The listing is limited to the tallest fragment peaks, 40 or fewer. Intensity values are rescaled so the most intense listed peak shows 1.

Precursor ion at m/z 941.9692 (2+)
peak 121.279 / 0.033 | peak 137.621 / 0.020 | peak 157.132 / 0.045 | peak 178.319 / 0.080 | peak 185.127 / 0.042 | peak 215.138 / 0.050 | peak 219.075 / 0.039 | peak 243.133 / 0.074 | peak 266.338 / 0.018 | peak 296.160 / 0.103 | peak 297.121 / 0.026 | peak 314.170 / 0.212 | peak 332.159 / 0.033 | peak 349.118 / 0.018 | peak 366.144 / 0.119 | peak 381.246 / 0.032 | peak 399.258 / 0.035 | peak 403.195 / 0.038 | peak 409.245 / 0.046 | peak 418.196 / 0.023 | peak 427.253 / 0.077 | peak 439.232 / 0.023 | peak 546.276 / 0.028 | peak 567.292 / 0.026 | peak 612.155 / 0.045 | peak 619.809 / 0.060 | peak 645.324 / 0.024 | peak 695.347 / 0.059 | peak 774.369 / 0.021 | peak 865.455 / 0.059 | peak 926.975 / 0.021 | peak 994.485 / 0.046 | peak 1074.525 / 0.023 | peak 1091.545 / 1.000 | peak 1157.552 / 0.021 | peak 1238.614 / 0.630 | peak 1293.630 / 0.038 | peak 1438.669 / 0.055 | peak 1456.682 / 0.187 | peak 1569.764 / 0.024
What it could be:
1. EIALW(+31.99)FPEGIQQYTR, 0.90
Mods: dioxidation on W5; Precursor mass error: -1.2 ppm; Intensity explained: 88%; Cleavages seen: 10 of 14; Protein: Nucleoside diphosphate kinase (FGENESH: predicted gene_7.522, A0A0K3CM94); Position in protein: 126-140; Organism: Rhodotorula toruloides; Observed mass: 1881.924 Da; Order not fixed by the main ion series: E1-I2, G9-I10, Y13-R15
Explained peaks:
  1091.545 y9
  1238.614 y10
  314.170 b3
  1456.682 y11
  366.144 internal W(+31.99)F
  296.160 b3-H2O
  427.253 b4
  243.133 b2
  619.809 y10^2+
  865.455 y7
  695.347 y5
  1438.669 y11-H2O
  215.138 a2
  994.485 y8
  409.245 b4-H2O
  157.132 internal IA-CO
  185.127 internal IA
  403.195 internal ALW(+31.99)
  399.258 a4
  332.159 internal LW(+31.99)
  546.276 y9^2+
  567.292 y4
  1569.764 y12
  645.324 b5
  439.232 y3
  1074.525 y9-NH3

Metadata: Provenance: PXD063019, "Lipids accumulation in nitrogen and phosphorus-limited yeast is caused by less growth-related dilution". The study's record names Yarrowia lipolytica and Rhodotorula toruloides. Protease used: trypsin. These are HCD spectra.